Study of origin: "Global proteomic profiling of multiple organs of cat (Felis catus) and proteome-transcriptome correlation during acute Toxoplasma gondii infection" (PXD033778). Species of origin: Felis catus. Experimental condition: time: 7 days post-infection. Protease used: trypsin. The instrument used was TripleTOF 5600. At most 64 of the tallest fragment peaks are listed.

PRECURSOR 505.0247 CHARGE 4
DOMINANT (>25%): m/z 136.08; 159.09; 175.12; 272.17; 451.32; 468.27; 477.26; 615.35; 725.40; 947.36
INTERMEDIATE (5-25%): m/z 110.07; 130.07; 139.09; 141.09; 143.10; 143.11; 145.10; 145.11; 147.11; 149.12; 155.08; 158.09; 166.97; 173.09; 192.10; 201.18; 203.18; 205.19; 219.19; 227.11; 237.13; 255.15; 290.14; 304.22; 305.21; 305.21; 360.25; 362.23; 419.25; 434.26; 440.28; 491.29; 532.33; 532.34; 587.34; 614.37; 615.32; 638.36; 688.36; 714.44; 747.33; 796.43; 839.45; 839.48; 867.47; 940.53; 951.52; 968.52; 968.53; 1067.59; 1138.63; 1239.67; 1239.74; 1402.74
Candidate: (+304.21)-YFYTAVSRPGLGEPR (prob. 99%)
Mods: an iTRAQ 8-plex tag on the N-terminus; Chemical formula: C86[13C]7H141N24[15N]O25; Precursor error: -1.9 ppm; Explained intensity: 50%; Order not fixed by the main ion series: S7-R8, P9-E13
Assignments: immonium Y (136.08) | b1 (468.27) | y2 (272.17) | b2 (615.35) | y7 (725.40) | y1 (175.12) | a1 (440.28) | y12 (1239.67) | a2 (587.34) | y11 (1138.63) | y2-NH3 (255.15) | cleaved tag (305.21) | y10 (1067.59) | y1-NH3 (158.09) | TA internal (173.09) | y9 (968.53) | y13 (1402.74) | PG internal (155.08) | y3-H2O++ (192.10)